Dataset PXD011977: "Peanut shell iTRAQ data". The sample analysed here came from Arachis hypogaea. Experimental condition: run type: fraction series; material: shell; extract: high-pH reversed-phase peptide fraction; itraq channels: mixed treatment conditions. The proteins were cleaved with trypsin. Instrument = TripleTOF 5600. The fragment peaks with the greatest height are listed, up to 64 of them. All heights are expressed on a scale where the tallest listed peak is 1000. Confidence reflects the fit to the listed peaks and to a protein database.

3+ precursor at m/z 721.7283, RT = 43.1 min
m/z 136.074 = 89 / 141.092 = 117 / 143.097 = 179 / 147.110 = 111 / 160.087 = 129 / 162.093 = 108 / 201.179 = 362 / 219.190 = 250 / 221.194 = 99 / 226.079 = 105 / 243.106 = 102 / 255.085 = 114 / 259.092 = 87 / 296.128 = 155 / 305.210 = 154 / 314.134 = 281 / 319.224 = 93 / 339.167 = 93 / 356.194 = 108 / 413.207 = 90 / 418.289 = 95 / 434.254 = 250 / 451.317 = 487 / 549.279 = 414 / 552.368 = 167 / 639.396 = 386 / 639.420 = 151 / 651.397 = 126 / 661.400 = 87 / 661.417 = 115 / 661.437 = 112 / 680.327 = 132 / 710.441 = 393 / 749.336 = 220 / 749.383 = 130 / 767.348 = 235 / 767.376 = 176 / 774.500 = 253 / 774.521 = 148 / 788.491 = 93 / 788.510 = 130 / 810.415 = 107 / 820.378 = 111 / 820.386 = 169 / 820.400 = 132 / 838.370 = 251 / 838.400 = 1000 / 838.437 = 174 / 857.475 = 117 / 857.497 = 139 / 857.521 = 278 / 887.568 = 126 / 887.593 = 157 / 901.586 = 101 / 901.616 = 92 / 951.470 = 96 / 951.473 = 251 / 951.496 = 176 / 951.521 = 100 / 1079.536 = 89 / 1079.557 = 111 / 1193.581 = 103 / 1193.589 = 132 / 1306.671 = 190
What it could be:
1) (itraq8)-EDMSALQNLFASTK(itraq8)	0.99
Molecular formula: C80[13C]14H155N23[15N]2O30S
Theoretical neutral mass: 2162.1503 Da
Precursor error: +5.9 ppm
Backbone bonds with an ion: 13 of 13
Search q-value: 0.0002
Neutral mass: 2162.163 Da
Residues the ladder does not order: none
Annotation: cleaved tag = 305.21 | int. LQN = 356.19 | b1 = 434.25 | y1 = 451.32 | b2 = 549.28 | y2 = 552.37 | y3 = 639.40 | b3 = 680.33 | y4 = 710.44 | b4-H2O = 749.34 | b4 = 767.35 | b5-H2O = 820.38 | b5 = 838.40 | y5 = 857.50 | b6 = 951.47 | b7 = 1079.54 | b8 = 1193.58 | b9 = 1306.67